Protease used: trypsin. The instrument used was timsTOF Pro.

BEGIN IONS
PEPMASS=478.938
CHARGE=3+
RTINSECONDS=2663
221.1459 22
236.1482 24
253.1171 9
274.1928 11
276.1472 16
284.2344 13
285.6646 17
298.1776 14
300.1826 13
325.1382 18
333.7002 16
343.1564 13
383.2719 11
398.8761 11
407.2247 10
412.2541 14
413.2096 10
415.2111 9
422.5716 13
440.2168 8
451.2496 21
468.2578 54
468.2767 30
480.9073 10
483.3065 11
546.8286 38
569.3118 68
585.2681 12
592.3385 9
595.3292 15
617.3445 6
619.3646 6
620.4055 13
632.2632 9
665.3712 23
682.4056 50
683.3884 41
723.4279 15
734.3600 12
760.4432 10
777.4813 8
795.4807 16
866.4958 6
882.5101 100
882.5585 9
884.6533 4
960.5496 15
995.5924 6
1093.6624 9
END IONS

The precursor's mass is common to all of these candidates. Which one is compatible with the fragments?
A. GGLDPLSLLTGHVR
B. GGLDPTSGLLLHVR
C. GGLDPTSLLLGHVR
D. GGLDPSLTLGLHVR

The answer is A. The b and y ion matches total 11 for A, 5 for B, 6 for C and 6 for D.

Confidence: 99%
What each peak is: 274.1928 = y2 +VR, 468.2767 = y4 +GH, 569.3118 = y5 +T, 682.4056 = y6 +L, 795.4807 = y7 +L, 882.5101 = y8 +S, 995.5924 = y9 +L, 546.8286 = y10²⁺ +P, 343.1564 = b4, 440.2168 = b5 +P, 866.4958 = b9, 451.2496 = y4-NH3, 665.3712 = y6-NH3, 777.4813 = y7-H2O, 595.3292 = y11-H2O²⁺, 298.1776 = internal PLS